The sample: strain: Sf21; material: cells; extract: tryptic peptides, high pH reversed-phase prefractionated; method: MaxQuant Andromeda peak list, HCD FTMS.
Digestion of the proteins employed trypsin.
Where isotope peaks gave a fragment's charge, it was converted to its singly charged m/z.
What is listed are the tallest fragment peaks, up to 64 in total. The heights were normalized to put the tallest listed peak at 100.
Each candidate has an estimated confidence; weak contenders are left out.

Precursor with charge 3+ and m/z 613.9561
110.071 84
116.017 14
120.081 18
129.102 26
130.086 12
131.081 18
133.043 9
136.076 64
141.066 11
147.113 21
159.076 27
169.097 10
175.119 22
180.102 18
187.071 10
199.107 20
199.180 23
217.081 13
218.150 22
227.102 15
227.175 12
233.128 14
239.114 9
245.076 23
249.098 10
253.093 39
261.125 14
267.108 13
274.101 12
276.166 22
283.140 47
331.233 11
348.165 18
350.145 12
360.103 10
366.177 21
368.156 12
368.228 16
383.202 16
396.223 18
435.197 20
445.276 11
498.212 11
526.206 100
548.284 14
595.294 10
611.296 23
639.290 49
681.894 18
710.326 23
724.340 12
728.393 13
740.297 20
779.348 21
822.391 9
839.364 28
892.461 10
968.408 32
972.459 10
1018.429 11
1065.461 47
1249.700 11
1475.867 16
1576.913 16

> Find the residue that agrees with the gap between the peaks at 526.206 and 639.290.
Observed 113.084, residue mass 113.084, matched to leucine or isoleucine (L/I).

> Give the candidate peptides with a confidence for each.
1. HDLC[+57.0215]IASADEDPANIAK (99%)

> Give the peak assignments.
110.071 → imm H
129.102 → y1-H2O+
130.086 → y1-NH3+
133.043 → imm C(cam)
147.113 → y1+
218.150 → y2+
253.093 → b2+
274.101 → int. SAD
283.140 → int. PAN
331.233 → y3+
348.165 → b3-H2O+
360.103 → int. DED
366.177 → b3+
396.223 → int. PANI
445.276 → y4+
498.212 → a4+
526.206 → b4+
611.296 → a5+
639.290 → b5+
710.326 → b6+
728.393 → y7+
779.348 → b7-H2O+
972.459 → y9+

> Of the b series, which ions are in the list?
b2, b3, b4, b5 and b6.

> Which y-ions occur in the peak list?
y1, y2, y3, y4, y7 and y9.

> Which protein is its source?
Elongator complex protein 4 (LOC118263920, A0A9R0CX06, Spodoptera frugiperda), residues 74 to 90; number of other genes with the same peptide: 1.